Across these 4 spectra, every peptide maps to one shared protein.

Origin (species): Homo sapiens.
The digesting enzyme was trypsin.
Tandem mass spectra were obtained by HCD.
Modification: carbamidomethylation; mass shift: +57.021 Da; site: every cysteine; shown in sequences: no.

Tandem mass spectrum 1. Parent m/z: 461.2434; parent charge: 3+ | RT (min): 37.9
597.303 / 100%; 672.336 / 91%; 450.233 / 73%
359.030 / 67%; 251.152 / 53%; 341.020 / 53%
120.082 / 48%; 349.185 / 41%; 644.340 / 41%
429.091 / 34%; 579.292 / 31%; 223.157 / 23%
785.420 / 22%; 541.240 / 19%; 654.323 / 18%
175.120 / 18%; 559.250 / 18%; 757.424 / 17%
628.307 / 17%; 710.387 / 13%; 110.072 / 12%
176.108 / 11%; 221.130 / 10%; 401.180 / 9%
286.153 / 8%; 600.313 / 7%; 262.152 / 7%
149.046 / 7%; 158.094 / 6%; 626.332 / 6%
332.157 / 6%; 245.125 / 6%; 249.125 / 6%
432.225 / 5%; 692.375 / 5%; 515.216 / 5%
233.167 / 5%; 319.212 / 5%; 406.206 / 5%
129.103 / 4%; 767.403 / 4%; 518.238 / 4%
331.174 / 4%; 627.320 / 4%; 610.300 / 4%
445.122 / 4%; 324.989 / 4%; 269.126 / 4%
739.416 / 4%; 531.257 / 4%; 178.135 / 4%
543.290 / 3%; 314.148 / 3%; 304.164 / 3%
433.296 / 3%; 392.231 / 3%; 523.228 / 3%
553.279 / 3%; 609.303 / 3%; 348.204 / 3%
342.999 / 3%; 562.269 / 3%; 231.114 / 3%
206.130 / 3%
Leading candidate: ERN(deam)GTLIFTSSR
Probability: 99%
Peak annotations:
m/z 597.30: y5
m/z 672.34: b6
m/z 450.23: y4
m/z 120.08: imm. F
m/z 349.19: y3
m/z 644.34: a6
m/z 579.29: y5-H2O
m/z 785.42: b7
m/z 541.24: b5-H2O
m/z 654.32: b6-H2O
m/z 175.12: y1
m/z 559.25: b5
m/z 757.42: a7
m/z 710.39: y6
m/z 221.13: internal FT-CO
m/z 401.18: b3
m/z 286.15: b2
m/z 262.15: y2
m/z 158.09: y1-NH3
m/z 332.16: y3-NH3
m/z 245.13: y2-NH3
m/z 249.13: internal FT
m/z 432.23: y4-H2O
m/z 692.38: y6-H2O
m/z 767.40: b7-H2O
m/z 331.17: y3-H2O
m/z 269.13: b2-NH3
m/z 531.26: a5
m/z 231.11: internal FT-H2O

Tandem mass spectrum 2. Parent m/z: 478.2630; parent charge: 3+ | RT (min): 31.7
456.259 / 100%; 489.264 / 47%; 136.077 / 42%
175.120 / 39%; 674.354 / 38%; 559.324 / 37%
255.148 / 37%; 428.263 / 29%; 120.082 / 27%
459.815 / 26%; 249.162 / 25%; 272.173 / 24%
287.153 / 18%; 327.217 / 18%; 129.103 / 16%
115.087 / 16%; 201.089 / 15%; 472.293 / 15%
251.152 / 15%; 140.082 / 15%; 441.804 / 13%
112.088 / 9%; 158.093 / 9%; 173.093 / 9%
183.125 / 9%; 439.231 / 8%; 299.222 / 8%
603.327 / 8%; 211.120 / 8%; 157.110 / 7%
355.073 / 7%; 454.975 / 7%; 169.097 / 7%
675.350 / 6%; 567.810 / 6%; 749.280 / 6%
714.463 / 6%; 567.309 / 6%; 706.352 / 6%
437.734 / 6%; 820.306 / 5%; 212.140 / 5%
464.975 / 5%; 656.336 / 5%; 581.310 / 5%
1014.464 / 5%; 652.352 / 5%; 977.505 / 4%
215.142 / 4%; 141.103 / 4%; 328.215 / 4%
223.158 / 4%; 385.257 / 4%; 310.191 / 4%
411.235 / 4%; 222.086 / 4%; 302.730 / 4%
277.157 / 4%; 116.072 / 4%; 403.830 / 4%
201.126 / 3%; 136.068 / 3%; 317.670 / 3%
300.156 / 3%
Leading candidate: RAVEFRDSSLPR
Probability: 99%
Peak annotations:
m/z 456.26: b4
m/z 489.26: y8++
m/z 175.12: y1
m/z 674.35: y6
m/z 559.32: y5
m/z 255.15: y2-NH3
m/z 428.26: a4
m/z 120.08: imm. F
m/z 272.17: y2
m/z 327.22: b3
m/z 472.29: y4
m/z 112.09: imm. R-NH3
m/z 158.09: y1-NH3
m/z 439.23: b4-NH3
m/z 299.22: a3
m/z 603.33: b5
m/z 211.12: b2-NH3
m/z 157.11: y1-H2O
m/z 437.73: b7++
m/z 656.34: y6-H2O
m/z 581.31: b10++
m/z 385.26: y3
m/z 310.19: b3-NH3
m/z 201.13: internal SL
m/z 300.16: internal AVE

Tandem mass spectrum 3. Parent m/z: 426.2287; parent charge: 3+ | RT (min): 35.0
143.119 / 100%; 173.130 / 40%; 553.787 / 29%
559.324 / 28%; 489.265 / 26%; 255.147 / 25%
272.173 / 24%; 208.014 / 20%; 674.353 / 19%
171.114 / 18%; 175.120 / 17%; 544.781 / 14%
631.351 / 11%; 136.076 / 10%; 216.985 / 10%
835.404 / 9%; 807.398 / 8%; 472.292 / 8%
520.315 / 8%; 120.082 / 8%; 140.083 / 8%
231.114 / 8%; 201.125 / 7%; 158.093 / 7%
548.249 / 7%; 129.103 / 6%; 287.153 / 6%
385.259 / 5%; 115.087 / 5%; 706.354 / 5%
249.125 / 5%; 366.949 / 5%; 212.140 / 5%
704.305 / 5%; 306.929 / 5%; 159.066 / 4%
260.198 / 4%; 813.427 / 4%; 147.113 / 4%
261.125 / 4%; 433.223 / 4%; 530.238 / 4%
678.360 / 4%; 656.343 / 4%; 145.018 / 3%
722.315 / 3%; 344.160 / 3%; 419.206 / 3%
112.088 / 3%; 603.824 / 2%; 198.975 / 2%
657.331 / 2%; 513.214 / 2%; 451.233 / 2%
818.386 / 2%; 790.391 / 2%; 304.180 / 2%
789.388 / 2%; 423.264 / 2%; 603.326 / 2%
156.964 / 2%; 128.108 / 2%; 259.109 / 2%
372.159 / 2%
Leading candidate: AVEFRDSSLPR
Probability: 99%
Peak annotations:
m/z 143.12: a2
m/z 173.13: internal SL-CO
m/z 553.79: y9++
m/z 559.32: y5
m/z 489.27: y8++
m/z 255.15: y2-NH3
m/z 272.17: y2
m/z 674.35: y6
m/z 171.11: b2
m/z 175.12: y1
m/z 544.78: y9-H2O++
m/z 472.29: y4
m/z 120.08: imm. F
m/z 201.13: internal SL
m/z 158.09: y1-NH3
m/z 548.25: internal EFRD
m/z 385.26: y3
m/z 813.43: y7-NH3
m/z 433.22: internal EFR
m/z 656.34: y6-H2O
m/z 419.21: internal FRD
m/z 112.09: imm. R-NH3
m/z 657.33: y6-NH3
m/z 304.18: internal FR
m/z 603.33: b5

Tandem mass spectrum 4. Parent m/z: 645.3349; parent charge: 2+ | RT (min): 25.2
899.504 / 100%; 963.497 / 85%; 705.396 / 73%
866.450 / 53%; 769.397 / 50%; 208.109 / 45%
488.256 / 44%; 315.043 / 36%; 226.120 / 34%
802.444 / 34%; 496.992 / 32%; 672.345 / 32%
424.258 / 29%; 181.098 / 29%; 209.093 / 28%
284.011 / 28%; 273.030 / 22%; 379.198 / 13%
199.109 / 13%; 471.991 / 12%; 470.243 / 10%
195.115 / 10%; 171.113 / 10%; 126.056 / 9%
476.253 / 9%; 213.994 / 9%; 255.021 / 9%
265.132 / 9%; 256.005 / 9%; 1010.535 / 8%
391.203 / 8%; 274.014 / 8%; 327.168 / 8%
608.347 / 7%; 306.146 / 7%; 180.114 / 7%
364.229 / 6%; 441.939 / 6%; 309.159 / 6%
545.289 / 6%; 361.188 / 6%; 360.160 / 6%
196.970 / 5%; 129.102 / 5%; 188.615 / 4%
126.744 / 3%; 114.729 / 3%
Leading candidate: TPQPPPPSPPM(ox)K
Probability: 99%
Peak annotations:
m/z 899.50: y9-CH4SO
m/z 963.50: y9
m/z 705.40: y7-CH4SO
m/z 866.45: y8
m/z 769.40: y7
m/z 488.26: y4
m/z 672.35: y6
m/z 424.26: y4-CH4SO
m/z 181.10: b2-H2O
m/z 379.20: internal PPPS
m/z 199.11: b2
m/z 470.24: y4-H2O
m/z 171.11: a2
m/z 476.25: internal PPPPS
m/z 391.20: y3
m/z 327.17: b3
m/z 608.35: y6-CH4SO
m/z 309.16: b3-H2O
m/z 129.10: y1-H2O

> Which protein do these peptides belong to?
Proline-rich protein 14 (PRR14, Q9BWN1).

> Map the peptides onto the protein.
TPQPPPPSPPMK (270-281), ERNGTLIFTSSR (504-515), RAVEFRDSSLPR (519-530), AVEFRDSSLPR (520-530).

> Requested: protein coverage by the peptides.
36 of 585 residues covered (6%).